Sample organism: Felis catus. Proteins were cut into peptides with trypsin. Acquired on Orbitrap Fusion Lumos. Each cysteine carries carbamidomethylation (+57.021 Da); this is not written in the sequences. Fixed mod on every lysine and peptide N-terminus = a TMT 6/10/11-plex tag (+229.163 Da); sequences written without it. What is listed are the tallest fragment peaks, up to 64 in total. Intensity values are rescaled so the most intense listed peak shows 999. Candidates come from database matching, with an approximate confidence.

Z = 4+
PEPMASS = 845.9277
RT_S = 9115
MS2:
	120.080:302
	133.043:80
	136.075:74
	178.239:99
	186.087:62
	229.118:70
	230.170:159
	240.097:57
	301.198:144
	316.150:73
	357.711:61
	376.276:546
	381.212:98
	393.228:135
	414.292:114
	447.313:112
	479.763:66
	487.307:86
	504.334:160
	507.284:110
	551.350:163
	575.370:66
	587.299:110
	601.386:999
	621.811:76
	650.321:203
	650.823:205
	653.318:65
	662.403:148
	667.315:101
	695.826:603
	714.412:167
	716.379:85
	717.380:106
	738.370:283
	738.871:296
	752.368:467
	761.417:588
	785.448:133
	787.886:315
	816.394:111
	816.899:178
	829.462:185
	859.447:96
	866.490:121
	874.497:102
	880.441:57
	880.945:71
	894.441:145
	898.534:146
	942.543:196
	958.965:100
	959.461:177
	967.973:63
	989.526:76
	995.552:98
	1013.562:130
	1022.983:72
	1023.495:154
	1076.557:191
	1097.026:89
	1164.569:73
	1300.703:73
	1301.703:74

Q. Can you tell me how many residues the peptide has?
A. It has 26 residues.

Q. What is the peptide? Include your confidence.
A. AIHYALDCCGLAGGVEQFISDICPQK (confidence 99%)

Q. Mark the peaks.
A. 376.276 y1; 504.334 y2; 601.386 y3; 301.198 y3^2; 761.417 y4; 381.212 y4^2; 874.497 y5; 989.526 y6; 1076.557 y7; 414.292 b2; 551.350 b3; 714.412 b4; 357.711 b4^2; 785.448 b5; 393.228 b5^2; 898.534 b6; 1013.562 b7; 507.284 b7^2; 587.299 b8^2; 667.315 b9^2; 695.826 b10^2; 752.368 b11^2; 787.886 b12^2; 816.394 b13^2; 894.441 b15^2; 958.965 b16^2; 1022.983 b17^2; 487.307 y2-17; 995.552 b7-18; 186.087 internal AGG; 229.118 internal LD; 316.150 internal ISD; 120.080 imm(F); 133.043 imm(C(cam)); 136.075 imm(Y); 230.170 tag ion; 816.899 b13^2+i; 959.461 b16^2+i